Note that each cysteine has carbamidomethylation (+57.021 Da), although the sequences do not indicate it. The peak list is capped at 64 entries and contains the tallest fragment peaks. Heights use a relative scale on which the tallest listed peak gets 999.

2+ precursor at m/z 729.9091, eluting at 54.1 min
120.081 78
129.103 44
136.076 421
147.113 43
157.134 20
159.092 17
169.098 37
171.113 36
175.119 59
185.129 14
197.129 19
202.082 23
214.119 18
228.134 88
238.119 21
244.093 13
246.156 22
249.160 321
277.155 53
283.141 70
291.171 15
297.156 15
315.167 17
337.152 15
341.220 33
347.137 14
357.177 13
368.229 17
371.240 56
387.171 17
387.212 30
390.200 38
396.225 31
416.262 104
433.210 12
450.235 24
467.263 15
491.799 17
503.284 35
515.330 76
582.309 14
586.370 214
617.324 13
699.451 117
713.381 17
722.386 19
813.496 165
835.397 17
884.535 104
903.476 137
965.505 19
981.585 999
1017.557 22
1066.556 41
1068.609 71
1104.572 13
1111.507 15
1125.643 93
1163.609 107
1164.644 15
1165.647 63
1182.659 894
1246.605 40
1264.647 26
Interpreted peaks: 175.119 -> y1 | 246.156 -> y2 | 416.262 -> y4 | 515.330 -> y5 | 586.370 -> y6 | 699.451 -> y7 | 813.496 -> y8 | 884.535 -> y9 | 981.585 -> y10 | 1068.609 -> y11 | 1125.643 -> y12 | 1182.659 -> y13 | 277.155 -> b2 | 1164.644 -> y13-H2O | 249.160 -> a2 | 157.134 -> int. IA-CO | 169.098 -> int. PA | 171.113 -> int. LG | 185.129 -> int. IA | 202.082 -> int. GGS | 228.134 -> int. NI | 283.141 -> int. PAN | 315.167 -> int. LGGS | 341.220 -> int. IAVG | 396.225 -> int. PANI | 467.263 -> int. PANIA | 136.076 -> Y immonium
Sequence: YLGGSPANIAVGLAR
How sure: 99%
Could also be: none in contention
Modifications: none
Chemical formula: C65H107N19O19
Calculated mass: 1457.7991 Da
Bond coverage: 12 of 14
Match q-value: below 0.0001
Protein match: 5-dehydro-2-deoxygluconokinase (iolC, A0AAE6ISK2)

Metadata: Conditions of this sample: organism: Treponema phagedenis; material: cell pellet. The digest was prepared with trypsin. For these measurements the instrument was Q Exactive.